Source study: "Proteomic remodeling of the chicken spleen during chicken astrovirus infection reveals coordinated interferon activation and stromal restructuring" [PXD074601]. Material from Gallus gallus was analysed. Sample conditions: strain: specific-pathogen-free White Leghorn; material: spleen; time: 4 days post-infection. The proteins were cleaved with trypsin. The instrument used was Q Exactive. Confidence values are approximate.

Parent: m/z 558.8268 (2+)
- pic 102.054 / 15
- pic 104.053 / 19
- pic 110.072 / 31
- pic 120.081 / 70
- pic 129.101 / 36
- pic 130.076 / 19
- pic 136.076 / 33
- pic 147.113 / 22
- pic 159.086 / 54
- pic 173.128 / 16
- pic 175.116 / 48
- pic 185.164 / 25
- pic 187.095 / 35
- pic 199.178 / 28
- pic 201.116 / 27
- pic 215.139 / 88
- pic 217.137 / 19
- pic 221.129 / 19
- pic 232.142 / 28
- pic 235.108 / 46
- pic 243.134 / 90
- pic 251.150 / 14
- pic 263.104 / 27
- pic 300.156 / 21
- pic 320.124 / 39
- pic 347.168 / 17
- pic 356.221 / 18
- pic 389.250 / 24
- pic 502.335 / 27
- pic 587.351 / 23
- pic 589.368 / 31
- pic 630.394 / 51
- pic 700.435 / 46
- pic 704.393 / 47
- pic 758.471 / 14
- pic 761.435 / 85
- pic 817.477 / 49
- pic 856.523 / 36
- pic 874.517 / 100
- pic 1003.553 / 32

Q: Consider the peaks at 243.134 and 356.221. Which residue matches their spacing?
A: Subtraction gives 113.087, which matches the residue mass of leucine or isoleucine (L/I) (113.084).

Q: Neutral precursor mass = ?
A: 1115.639 Da. Working: subtract the proton mass 1.00728 from the m/z, then multiply by 2.

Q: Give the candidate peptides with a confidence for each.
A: LELMQILTR
Posterior probability: 85%
Runners-up: LEIMQILTR 15%
I/L variants: identical fragment masses.

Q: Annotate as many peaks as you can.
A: y1 at 175.116 | y3 at 389.250 | y4 at 502.335 | y5 at 630.394 | y6 at 761.435 | y7 at 874.517 | y8 at 1003.553 | b2 at 243.134 | b3 at 356.221 | a2 at 215.139 | imm. E at 102.054 | imm. M at 104.053

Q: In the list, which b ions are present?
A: b2 and b3.

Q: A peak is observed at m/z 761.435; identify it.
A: m/z 761.435: y6, the last 6 residues (MQILTR), charge 1+.